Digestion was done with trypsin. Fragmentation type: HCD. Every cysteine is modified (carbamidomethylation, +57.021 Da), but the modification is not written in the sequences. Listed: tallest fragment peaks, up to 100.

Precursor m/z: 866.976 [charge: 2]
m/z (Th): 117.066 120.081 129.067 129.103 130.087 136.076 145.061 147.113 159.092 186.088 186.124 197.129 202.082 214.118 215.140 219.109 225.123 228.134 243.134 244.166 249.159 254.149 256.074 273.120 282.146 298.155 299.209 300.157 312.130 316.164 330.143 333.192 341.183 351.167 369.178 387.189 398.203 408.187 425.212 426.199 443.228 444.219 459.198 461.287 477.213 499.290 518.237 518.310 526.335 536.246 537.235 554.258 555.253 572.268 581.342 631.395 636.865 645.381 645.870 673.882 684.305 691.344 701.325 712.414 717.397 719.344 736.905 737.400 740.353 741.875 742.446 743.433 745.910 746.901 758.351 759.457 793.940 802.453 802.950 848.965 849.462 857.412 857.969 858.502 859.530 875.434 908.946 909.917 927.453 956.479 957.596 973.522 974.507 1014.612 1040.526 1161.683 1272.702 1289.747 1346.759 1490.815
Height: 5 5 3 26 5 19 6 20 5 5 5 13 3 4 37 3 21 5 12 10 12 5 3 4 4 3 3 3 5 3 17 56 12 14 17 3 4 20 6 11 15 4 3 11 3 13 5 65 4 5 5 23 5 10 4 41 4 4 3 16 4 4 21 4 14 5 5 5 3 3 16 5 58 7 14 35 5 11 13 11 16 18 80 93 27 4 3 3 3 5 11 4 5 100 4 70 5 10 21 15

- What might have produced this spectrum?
  ELGSGQFGVVQLGKWK (confident, 99%)

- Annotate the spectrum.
  147.113 -> y1+, 333.192 -> y2+, 461.287 -> y3+, 518.310 -> y4+, 631.395 -> y5+, 759.457 -> y6+, 957.596 -> y8+, 1014.612 -> y9+, 1161.683 -> y10+, 581.342 -> y10++, 1289.747 -> y11+, 645.381 -> y11++, 1346.759 -> y12+, 673.882 -> y12++, 717.397 -> y13++, 1490.815 -> y14+, 745.910 -> y14++, 802.453 -> y15++, 243.134 -> b2+, 300.157 -> b3+, 387.189 -> b4+, 572.268 -> b6+, 719.344 -> b7+, 875.434 -> b9+, 974.507 -> b10+, 129.103 -> y1-H2O+, 130.087 -> y1-NH3+, 316.164 -> y2-NH3+, 499.290 -> y9-NH3++, 1272.702 -> y11-NH3+, 636.865 -> y11-NH3++, 736.905 -> y14-H2O++, 737.400 -> y14-NH3++, 793.940 -> y15-NH3++, 225.123 -> b2-H2O+, 282.146 -> b3-H2O+, 369.178 -> b4-H2O+, 426.199 -> b5-H2O+, 554.258 -> b6-H2O+, 701.325 -> b7-H2O+, 758.351 -> b8-H2O+, 857.412 -> b9-H2O+, 956.479 -> b10-H2O+, 215.140 -> a2+, 691.344 -> a7+, 857.969 -> precursor-H2O++, 117.066 -> internal-GS-CO, 145.061 -> internal-GS, 186.088 -> internal-GQ, 186.124 -> internal-GK, 202.082 -> internal-GSG, 228.134 -> internal-VQ, 273.120 -> internal-SGQ, 299.209 -> internal-LGK, 330.143 -> internal-GSGQ, 120.081 -> imm. F, 159.092 -> imm. W, 802.950 -> y15++ 13C

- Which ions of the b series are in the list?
  b2, b3, b4, b6, b7, b9 and b10.

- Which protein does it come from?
  Cytoplasmic tyrosine-protein kinase BMX (BMX, P51813), residues 422 to 437.

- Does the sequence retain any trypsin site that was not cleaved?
  Yes, 1; the enzyme did not cut after K14.